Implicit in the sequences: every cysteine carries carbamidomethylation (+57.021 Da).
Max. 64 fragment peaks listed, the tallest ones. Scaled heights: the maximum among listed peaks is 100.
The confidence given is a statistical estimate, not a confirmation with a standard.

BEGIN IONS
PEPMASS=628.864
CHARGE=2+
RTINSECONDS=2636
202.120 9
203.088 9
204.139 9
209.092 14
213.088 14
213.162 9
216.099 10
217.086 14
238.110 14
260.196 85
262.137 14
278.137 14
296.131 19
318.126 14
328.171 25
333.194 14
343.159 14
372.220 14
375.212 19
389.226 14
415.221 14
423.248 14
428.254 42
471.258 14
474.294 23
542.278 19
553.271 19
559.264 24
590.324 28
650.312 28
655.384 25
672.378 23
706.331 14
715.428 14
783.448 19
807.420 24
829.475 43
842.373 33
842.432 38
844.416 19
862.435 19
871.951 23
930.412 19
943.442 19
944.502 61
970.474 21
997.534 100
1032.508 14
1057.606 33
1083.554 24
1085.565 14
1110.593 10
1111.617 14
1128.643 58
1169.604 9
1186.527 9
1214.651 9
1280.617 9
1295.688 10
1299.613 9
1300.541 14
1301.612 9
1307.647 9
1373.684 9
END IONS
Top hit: KALDNLQVDLK
Estimated probability: 99%
Modified residues: none; Calculated monoisotopic mass: 1255.7136 Da; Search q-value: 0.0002; Protein's organism: Oncorhynchus mykiss; Neutral mass: 1255.713 Da; Order taken from the database: V8-D9
What each peak is:
* 997.534 = b(9)
* 260.196 = y(2)
* 944.502 = y(8)
* 1128.643 = y(10)
* 829.475 = y(7)
* 428.254 = b(4)
* 1057.606 = y(9)
* 655.384 = b(6)
* 474.294 = y(4)
* 783.448 = b(7)
* 715.428 = y(6)
* 1111.617 = y(10)-NH3
* 1110.593 = b(10)

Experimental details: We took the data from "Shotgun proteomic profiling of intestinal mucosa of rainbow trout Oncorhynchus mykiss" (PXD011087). The origin of the sample is Oncorhynchus mykiss. Conditions of this sample: material: posterior intestinal mucosa; treatment: Yersinia ruckeri biotype 2 (A7959-11) bath exposure; time: 3 days post exposure; extract: FASP tryptic digest. For digestion, trypsin was used. These spectra were measured on TripleTOF 5600.